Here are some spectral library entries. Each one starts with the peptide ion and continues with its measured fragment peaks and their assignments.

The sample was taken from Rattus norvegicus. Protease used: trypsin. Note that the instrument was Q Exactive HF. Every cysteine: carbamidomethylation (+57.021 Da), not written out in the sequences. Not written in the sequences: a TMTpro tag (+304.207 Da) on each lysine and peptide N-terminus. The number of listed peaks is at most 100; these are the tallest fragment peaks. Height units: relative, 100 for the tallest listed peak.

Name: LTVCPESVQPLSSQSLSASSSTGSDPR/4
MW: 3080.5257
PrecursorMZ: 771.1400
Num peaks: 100
110.071 68
120.081 16
159.092 7
159.113 5
175.087 4
175.119 8 y1
183.149 6
187.108 3
199.108 5
211.144 4
227.103 11
230.170 5
233.180 3
255.145 3 y2-NH3
272.172 100 y2
296.124 20 internal PES-H2O
298.176 4 internal PLS
305.215 6 cleaved tag
314.135 8 internal PES
323.225 8
348.257 4
418.299 8 b1
451.320 24
501.337 4 b2-H2O
513.268 4 internal PLSSQ
519.346 17 b2
531.252 5 y5
541.262 6 internal PESVQ
566.347 14
582.288 4
594.287 5
600.405 8 b3-H2O
611.351 23
618.415 39 b3
636.371 3
665.325 8
687.437 7
707.409 15
713.420 6
719.333 6 y7
724.436 10
750.452 8 a4
778.446 83 b4
800.454 5
806.365 10 y8
812.393 9
844.467 13
853.482 8
869.414 16
893.397 15 y9
964.425 6 y10
975.506 5
982.521 13
1004.542 10 b6
1043.492 3
1051.467 18 y11
1055.494 4
1071.488 11
1073.556 4
1073.565 11 b7-H2O
1081.591 5
1091.574 9 b7
1101.545 4
1164.550 3 y12
1168.623 7
1172.570 3
1172.635 4 b8-H2O
1180.554 6
1190.643 6 b8
1192.554 8
1208.548 14
1251.583 5 y13
1263.589 11
1279.585 18
1318.702 9 b9
1376.676 9
1392.670 16
1505.754 7
1666.784 8 y17
1719.848 5
1759.871 4
1763.842 4 y18
1776.866 13
1802.967 5
1868.933 6
1874.022 4
1885.933 5
1913.929 6
1955.966 3
1965.951 5
1972.965 4 y20-H2O
1982.953 12
2000.962 8
2149.122 3
2156.058 3
2212.071 4
2229.073 4
2232.030 7
2311.172 10
2315.068 3
Conf.: firm

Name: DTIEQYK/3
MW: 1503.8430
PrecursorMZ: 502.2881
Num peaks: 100
110.071 21
119.049 2
136.076 50 Imm-Y
145.075 2
147.076 3
149.095 1
158.092 1
175.119 5
183.149 3
195.655 2
211.144 1
212.103 2
223.071 2
228.134 1
229.168 1
230.171 7
232.177 3
233.181 4
240.098 14 internal EQ-H2O
241.082 1
245.124 2
246.123 2
247.108 13
258.108 5 internal EQ
258.179 2
264.134 2
294.687 3
305.214 15 cleaved tag
323.225 22
325.187 1
358.139 5
364.251 3
388.288 6
390.303 6
393.191 13
418.298 41
420.241 27 b1
450.316 4
451.320 91 y1
477.262 6
477.298 3
493.294 10 a2
506.289 2
508.218 10
520.285 5
520.305 6
521.289 100 b2
562.353 2
588.367 1
590.346 5
606.378 20 a3
613.382 3
614.383 69 y2
616.362 8 b3-H2O
621.302 11
628.434 4
631.286 2
633.368 2
634.373 69 b3
701.292 2
718.318 3
724.431 14 y3-H2O
725.415 17 y3-NH3
735.345 16
735.420 7 a4
742.439 12 y3
746.312 2
762.414 2
763.415 46 b4
780.442 3
811.499 4
825.489 2
836.447 8
853.476 4 y4-H2O
854.457 2 y4-NH3
863.479 4 a5
871.483 5 y4
872.403 5
891.473 15 b5
941.421 1
1055.468 2
1085.658 3
1133.717 10
1219.557 4
1242.780 3
1263.643 2
1265.605 3
1270.772 5
1356.817 2
1360.658 2
1377.685 5
1384.819 4
1427.688 6
1430.693 2
1431.707 2
1432.699 2
1490.774 2
1570.794 4
1587.822 15
1612.931 3
Conf.: firm

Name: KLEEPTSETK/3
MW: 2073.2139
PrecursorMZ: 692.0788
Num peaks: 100
110.071 4
175.119 2
179.170 2
230.113 2
230.170 12
232.177 4
233.180 8
305.215 10 cleaved tag
323.225 9
388.288 5
391.230 1
451.320 10 y1
552.368 11 y2
577.379 3
581.394 2
596.268 3
634.336 2
647.369 2
681.410 6 y3
690.464 2
694.480 2
709.522 2 a1
737.517 8 b1
768.443 11 y4
806.406 3
810.420 2
819.509 4
823.520 3
848.517 2
850.600 4 b2
869.491 6 y5
922.031 2
947.551 3
949.552 5
951.572 4
951.648 3 a3
952.565 8
966.543 30 y6
973.549 2
979.643 16 b3
1067.512 2
1070.530 2
1077.578 3 y7-H2O
1080.692 9 a4
1095.587 8 y7
1108.686 31 b4
1112.629 2
1137.676 2
1149.663 2
1159.566 6
1162.574 4
1177.582 2
1205.740 3 b5
1224.626 6 y8
1227.655 3
1252.623 2
1252.703 8
1278.792 2 a6
1306.788 6 b6
1314.688 2
1319.702 12 y9-H2O
1337.714 7 y9
1353.747 4
1362.732 2
1365.736 2
1381.747 15
1393.818 3 b7
1413.760 2
1463.778 2
1504.853 2 b8-H2O
1522.862 6 b8
1525.791 2
1533.817 2
1609.879 2
1612.890 2
1623.914 4 b9
1641.927 1
1681.914 4
1684.918 7
1687.932 5
1688.931 6
1735.931 3
1743.962 4
1752.950 26
1760.974 30
1770.017 5
1781.941 2
1789.972 2
1844.055 7
1846.060 4
1869.065 2
1874.077 2
1887.072 2
1896.082 13
1899.102 10
1914.089 66
1917.098 100
1943.081 4
2056.216 6
2058.139 3
Conf.: firm

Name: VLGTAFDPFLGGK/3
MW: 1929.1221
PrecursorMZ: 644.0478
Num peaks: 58
116.070 5
120.081 38 Imm-F
141.066 1
185.092 4 internal DP-CO
191.118 2 internal AF-CO
196.060 4
213.087 3 internal DP
217.133 32 internal PF-CO
219.113 2 internal AF
230.170 4
232.177 1
233.165 2
233.180 3
245.128 17 internal PF
263.103 6 internal FD
305.214 6 cleaved tag
332.160 2
334.140 5 internal AFD
358.212 3 internal PFL
360.155 5 internal FDP
376.288 5 a1
388.288 2
404.283 24 b1
451.320 9 y1
474.198 1
508.341 25 y2
517.367 15 b2
564.360 2
565.362 100 y3
574.388 12 b3
605.293 2
629.430 2
631.409 3
647.441 4 a4
657.425 21 b4-H2O
675.436 31 b4
678.447 37 y4
700.467 4
702.446 2
718.479 3 a5
728.462 20 b5-H2O
746.473 47 b5
825.515 9 y5
865.546 4 a6
875.529 1 b6-H2O
893.541 19 b6
910.567 3
922.567 12 y6
946.532 1
962.562 1
990.557 13 b7-H2O
1008.568 89 b7
1105.620 7 b8
1224.697 2 a9
1234.677 1 b9-H2O
1252.689 3 b9
1768.906 1
1772.921 2
Conf.: firm